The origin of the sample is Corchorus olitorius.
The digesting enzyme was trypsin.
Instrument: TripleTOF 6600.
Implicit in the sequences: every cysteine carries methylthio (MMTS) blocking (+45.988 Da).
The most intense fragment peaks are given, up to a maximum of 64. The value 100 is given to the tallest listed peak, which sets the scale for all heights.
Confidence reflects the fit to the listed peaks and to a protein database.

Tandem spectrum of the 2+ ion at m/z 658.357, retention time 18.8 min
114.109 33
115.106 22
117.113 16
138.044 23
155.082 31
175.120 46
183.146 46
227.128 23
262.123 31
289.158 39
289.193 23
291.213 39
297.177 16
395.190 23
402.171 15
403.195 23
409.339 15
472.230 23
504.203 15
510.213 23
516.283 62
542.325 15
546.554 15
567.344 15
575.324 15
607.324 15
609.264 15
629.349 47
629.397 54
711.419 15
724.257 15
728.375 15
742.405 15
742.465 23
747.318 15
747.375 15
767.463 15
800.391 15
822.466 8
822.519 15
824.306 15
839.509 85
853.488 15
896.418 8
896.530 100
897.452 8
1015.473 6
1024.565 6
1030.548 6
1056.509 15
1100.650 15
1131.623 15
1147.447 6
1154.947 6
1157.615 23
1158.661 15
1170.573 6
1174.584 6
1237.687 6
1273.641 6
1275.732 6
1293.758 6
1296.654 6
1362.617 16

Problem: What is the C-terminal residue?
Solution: Arginine, written R.

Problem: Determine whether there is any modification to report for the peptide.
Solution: None.

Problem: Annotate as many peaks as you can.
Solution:
mz,ion
175.120,y1
289.158,y2
403.195,y3
516.283,y4
629.349,y5
742.465,y6
839.509,y7
896.530,y8
1100.650,y10
1157.615,y11
822.466,y7-NH3
402.171,b5-H2O

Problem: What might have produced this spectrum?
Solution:
  ASGGFGPIIINNR | 99%

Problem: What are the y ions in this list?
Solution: y1, y2, y3, y4, y5, y6, y7, y8, y10 and y11.

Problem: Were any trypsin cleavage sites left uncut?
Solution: There are none.

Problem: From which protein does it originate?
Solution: Cupredoxin (COLO4_14133, A0A1R3JTD9), residues 135 to 147.

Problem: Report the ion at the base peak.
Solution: The signal at m/z 896.530 is annotated y8: the last 8 residues (GPIIINNR), charge 1+.